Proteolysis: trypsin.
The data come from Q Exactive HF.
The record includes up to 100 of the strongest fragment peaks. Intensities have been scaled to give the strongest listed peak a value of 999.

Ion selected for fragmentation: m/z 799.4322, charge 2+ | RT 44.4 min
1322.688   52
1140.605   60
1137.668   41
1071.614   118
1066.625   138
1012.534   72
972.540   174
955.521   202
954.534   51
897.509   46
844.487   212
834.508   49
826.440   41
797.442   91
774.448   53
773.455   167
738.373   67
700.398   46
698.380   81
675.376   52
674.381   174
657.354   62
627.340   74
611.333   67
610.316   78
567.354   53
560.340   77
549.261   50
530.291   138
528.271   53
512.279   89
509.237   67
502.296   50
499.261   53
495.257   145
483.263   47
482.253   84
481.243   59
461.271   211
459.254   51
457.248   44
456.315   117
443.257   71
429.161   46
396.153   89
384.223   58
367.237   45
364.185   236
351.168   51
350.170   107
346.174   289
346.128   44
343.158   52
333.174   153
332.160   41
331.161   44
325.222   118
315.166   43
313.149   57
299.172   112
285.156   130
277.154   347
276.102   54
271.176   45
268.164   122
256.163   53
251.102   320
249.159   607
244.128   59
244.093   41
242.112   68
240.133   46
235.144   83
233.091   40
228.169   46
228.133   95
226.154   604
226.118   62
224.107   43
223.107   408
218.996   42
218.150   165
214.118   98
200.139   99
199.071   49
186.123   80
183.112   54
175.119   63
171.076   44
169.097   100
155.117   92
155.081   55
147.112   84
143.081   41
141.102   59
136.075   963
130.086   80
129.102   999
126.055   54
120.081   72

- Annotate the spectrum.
    129.102 y1-H2O
  130.086 y1-NH3
  136.075 immonium Y
  147.112 y1
  200.139 y2-H2O
  218.150 y2
  249.159 a2
  277.154 b2
  285.156 int(AVN)
  299.172 int(VQA)
  315.166 y3-H2O
  332.160 int(SYV-H2O)
  333.174 y3
  346.174 b3-H2O
  350.170 int(SYV)
  364.185 b3
  384.223 int(AVNV)
  443.257 y4-H2O
  461.271 y4
  509.237 b4-H2O
  560.340 y5
  657.354 y6-NH3
  674.381 y6
  773.455 y7
  844.487 y8
  954.534 y9-H2O
  955.521 y9-NH3
  972.540 y9
  1071.614 y10

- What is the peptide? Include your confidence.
  LYSYVQAVNVKDAK (confidence 99%)

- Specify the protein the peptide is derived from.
  CN hydrolase domain-containing protein (IFM46972_00867, A0A8H3N6H4, Aspergillus udagawae), residues 446 to 459; number of other genes with the same peptide: 3.